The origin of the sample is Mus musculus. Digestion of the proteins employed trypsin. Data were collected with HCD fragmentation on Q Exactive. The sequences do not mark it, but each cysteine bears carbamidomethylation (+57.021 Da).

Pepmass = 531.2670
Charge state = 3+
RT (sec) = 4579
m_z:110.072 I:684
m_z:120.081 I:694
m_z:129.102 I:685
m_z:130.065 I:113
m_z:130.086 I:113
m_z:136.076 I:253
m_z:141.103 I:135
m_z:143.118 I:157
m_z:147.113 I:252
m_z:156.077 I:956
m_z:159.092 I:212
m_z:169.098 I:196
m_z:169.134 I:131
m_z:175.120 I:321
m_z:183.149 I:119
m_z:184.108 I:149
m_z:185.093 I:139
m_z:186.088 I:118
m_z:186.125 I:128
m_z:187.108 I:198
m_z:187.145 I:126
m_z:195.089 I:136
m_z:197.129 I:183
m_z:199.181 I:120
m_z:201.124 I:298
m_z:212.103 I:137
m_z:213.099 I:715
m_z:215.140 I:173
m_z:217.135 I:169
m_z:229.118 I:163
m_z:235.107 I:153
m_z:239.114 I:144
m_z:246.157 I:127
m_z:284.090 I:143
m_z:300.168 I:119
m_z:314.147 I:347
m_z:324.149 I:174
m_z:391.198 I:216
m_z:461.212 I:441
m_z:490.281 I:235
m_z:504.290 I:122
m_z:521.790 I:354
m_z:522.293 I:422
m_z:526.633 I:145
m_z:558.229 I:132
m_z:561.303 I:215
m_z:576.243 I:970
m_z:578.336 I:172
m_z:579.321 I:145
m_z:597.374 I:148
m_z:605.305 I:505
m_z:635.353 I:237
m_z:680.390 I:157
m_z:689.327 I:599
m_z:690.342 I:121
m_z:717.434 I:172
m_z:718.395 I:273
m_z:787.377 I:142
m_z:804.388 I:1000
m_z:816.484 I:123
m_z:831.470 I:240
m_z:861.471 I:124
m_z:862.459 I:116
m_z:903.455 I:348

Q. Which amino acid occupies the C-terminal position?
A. Histidine, symbol H.

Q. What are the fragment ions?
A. 156.077 [y1 +H], 213.099 [y2 +G], 314.147 [y3 +T], 461.212 [y4 +F], 576.243 [y5 +D], 689.327 [y6 +I], 391.198 [b3 +KFD], 561.303 [b5 +LG], 804.388 [b7 +QD], 903.455 [b8 +V], 690.342 [b12++], 195.089 [y2-H2O], 558.229 [y5-H2O], 186.088 [internal GQ], 201.124 [internal DL-CO], 229.118 [internal DL], 110.072 [imm(H)], 120.081 [imm(F)]

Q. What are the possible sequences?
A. KFDLGQDVIDFTGH 99%

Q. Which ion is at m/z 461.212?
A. The signal at m/z 461.212 corresponds to y4, namely the last 4 residues (FTGH), charge 1+.